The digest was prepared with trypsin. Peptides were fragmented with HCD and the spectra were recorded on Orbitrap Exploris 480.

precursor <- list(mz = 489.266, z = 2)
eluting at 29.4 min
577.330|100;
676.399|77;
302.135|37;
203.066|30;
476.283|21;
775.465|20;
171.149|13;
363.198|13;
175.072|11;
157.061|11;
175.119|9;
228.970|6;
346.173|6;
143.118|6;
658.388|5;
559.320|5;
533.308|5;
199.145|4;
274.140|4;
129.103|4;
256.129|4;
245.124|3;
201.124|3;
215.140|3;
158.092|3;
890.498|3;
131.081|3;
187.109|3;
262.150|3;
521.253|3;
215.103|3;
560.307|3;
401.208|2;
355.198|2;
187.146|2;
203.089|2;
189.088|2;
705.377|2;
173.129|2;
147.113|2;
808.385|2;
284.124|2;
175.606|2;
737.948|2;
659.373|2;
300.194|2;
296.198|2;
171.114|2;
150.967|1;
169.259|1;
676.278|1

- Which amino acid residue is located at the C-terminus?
  R, that is, arginine.

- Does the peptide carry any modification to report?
  None to report.

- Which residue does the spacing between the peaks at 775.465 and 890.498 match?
  That is a gap of 115.033, so it matches aspartate (D) (residue mass 115.027).

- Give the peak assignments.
  y1: 175.12
y2: 262.15
y3: 363.20
y4: 476.28
y5: 577.33
y6: 676.40
y7: 775.47
y8: 890.50
b2: 203.07
b3: 302.14
y1-NH3: 158.09
y2-NH3: 245.12
y3-NH3: 346.17
y5-H2O: 559.32
y5-NH3: 560.31
y6-H2O: 658.39
y6-NH3: 659.37
b3-H2O: 284.12
a2: 175.07
a3: 274.14
internal VV-CO: 171.15
internal VT-CO: 173.13
internal DV-CO: 187.11
internal TL-CO: 187.15
internal TS: 189.09
internal VV: 199.15
internal VT: 201.12
internal DV: 215.10
internal TL: 215.14
internal VVT: 300.19

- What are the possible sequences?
  1. SDVVTLTSR (99%)

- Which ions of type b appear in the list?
  b2 and b3.

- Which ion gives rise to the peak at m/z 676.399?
  m/z 676.399 corresponds to y6, i.e. the last 6 residues (VTLTSR), charge 1+.